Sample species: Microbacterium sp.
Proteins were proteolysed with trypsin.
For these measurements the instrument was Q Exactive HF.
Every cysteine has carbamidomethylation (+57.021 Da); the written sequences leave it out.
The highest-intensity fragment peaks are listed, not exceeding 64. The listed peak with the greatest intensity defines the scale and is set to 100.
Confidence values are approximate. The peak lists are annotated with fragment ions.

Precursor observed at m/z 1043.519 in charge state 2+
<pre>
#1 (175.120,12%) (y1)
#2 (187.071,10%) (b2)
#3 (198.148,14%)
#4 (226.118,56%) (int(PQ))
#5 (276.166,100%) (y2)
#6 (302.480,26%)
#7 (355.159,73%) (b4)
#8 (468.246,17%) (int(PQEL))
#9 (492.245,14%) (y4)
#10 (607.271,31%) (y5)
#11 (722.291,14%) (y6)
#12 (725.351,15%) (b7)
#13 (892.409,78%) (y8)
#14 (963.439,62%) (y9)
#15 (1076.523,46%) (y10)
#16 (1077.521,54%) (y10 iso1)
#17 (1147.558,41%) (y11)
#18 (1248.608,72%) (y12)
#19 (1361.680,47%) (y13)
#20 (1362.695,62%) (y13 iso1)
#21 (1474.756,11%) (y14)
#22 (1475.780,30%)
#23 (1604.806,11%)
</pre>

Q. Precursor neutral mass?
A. 2085.023 Da, the result of (m/z minus 1.00728) times 2.

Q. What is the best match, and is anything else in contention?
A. ADAPQELLTALAGLDDTDTR, confident, 99%